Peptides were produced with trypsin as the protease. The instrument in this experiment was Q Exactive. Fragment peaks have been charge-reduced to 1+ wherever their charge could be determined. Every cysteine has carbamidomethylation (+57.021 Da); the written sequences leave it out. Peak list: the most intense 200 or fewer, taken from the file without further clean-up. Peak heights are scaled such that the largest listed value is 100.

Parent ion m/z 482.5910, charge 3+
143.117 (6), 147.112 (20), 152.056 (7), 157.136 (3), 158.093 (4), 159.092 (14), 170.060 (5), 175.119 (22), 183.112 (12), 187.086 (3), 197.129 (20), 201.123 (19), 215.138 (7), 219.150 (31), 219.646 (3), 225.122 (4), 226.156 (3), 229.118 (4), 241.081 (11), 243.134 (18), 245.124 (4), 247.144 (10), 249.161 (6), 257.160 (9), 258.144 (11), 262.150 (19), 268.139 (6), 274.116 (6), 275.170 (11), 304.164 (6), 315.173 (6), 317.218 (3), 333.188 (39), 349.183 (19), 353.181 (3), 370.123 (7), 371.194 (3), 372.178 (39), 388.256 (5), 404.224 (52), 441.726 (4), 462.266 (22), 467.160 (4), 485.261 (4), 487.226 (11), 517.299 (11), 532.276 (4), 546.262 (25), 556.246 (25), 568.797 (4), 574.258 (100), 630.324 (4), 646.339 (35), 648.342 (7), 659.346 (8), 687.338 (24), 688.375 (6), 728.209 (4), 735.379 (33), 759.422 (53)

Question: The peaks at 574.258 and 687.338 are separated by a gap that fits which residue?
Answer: A difference of 113.080 is observed; it matches leucine or isoleucine (L/I), residue mass 113.084.

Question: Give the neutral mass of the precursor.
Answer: Neutral mass: 1444.751 Da; formula: (m/z − 1.00728) × 3.

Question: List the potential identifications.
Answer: RTDNSILEEIQK (very high, 99%)

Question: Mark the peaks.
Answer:
* 574.258 = b5
* 759.422 = y6
* 372.178 = LEE internal
* 646.339 = y5
* 556.246 = b5-H2O
* 546.262 = a5
* 687.338 = b6
* 147.112 = y1
* 487.226 = b4
* 517.299 = y4
* 275.170 = y2
* 258.144 = y2-NH3
* 257.160 = y2-H2O
* 659.346 = a6
* 388.256 = y3
* 485.261 = ILEE internal
* 371.194 = EIQ internal
* 353.181 = EIQ-H2O internal

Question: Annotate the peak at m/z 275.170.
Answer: Ion: y2. m/z: 275.170. Corresponds to the last 2 residues (QK), charge 1+.

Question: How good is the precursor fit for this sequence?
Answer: The error is -0.7 ppm relative to the theoretical m/z of 482.5913.

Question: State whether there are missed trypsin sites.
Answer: Yes: after R1 (1 in all).

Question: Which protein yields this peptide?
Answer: Structural maintenance of chromosomes protein 5 (smc-5, Q18237), residues 624 to 635.